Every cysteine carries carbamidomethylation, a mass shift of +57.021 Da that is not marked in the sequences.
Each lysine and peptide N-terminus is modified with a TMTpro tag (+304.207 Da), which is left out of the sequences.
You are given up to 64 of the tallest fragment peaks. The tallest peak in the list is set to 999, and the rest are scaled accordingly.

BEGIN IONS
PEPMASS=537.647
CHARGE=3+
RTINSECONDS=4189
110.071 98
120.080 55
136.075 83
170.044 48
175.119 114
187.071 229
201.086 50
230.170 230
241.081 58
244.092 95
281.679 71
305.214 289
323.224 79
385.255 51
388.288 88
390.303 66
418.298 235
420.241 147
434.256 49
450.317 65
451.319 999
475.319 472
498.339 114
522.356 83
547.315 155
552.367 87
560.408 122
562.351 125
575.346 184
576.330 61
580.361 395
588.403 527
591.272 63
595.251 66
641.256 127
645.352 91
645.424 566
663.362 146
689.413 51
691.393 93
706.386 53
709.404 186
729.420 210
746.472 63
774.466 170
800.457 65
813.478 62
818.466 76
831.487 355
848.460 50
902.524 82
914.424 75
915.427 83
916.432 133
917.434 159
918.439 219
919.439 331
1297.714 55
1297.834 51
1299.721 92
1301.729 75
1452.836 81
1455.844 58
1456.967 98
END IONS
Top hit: LGLGEGAEEK
Confidence: firm, 99%
Modified residues: only the fixed ones; Monoisotopic mass: 1609.9172 Da; Cleavages seen: 9 of 9; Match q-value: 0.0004
Peak labels:
  451.32 y1
  580.36 y2
  709.40 y3
  418.30 b1
  475.32 b2
  588.40 b3
  645.42 b4
  774.47 b5
  831.49 b6
  902.52 b7
  562.35 y2-18
  281.68 y2-18^2
  691.39 y3-18
  813.48 b6-18
  390.30 a1
  560.41 a3
  746.47 a5
  187.07 int GE
  201.09 int AE
  244.09 int GEG
  305.21 whole tag

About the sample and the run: Organism: Mus musculus. Sample details: material: chondrocytes; extract: total protein (unenriched); fraction: 01. enzyme=trypsin. Mass spectrometer used: Orbitrap Fusion Lumos.